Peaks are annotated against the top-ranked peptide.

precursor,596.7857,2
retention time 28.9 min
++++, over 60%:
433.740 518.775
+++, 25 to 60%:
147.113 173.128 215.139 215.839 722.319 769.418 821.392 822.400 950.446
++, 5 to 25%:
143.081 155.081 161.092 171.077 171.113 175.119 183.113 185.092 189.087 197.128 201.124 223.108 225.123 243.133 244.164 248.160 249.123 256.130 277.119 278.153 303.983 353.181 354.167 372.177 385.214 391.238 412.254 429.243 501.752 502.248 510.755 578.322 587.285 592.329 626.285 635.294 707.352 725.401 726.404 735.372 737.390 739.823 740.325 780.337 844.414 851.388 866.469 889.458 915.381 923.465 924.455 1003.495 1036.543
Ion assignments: 147.113 y1, 635.294 y5, 722.319 y6, 821.392 y7, 950.446 y8, 243.133 b2, 372.177 b3, 225.123 b2-H2O, 354.167 b3-H2O, 215.139 a2
Match: ELEVSTEEEK
Probability correct: 99%
Mods: none; Elemental formula: C49H81N11O23; Error: +5.2 ppm; Intensity explained: 22%; Backbone bonds with an ion: 5 of 9; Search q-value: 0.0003; Protein's organism: Bos taurus; Observed mass: 1191.557 Da; Order not shown by the fragments: E1-L2, T6-E9

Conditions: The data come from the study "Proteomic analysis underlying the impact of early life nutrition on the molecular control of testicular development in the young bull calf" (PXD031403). The material is from Bos taurus. Sample conditions: material: testes parenchyma. Enzymatic digestion was performed using trypsin. The spectra come from Q Exactive, and fragmentation was by HCD.